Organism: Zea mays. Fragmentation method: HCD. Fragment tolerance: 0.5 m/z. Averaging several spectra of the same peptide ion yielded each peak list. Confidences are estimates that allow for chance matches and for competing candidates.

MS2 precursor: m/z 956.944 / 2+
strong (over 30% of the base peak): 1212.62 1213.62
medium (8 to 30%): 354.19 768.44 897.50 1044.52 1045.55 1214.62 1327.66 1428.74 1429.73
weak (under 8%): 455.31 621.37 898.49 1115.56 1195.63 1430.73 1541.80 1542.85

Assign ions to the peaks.
y10 at 1212.62 | y10 isotope at 1213.62 | y12 at 1428.74 | y12 isotope at 1429.73 | y11 at 1327.66 | b3-18 at 354.19 | y8 at 1044.52 | y6 at 768.44 | y7 at 897.50 | y8 isotope at 1045.55 | y9 at 1115.56 | y7 isotope at 898.49 | y5 at 621.37 | y13 at 1541.80 | y13 isotope at 1542.85 | y10-17 at 1195.63

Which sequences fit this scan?
1. EELLTDPAFEFTEESR - 0.99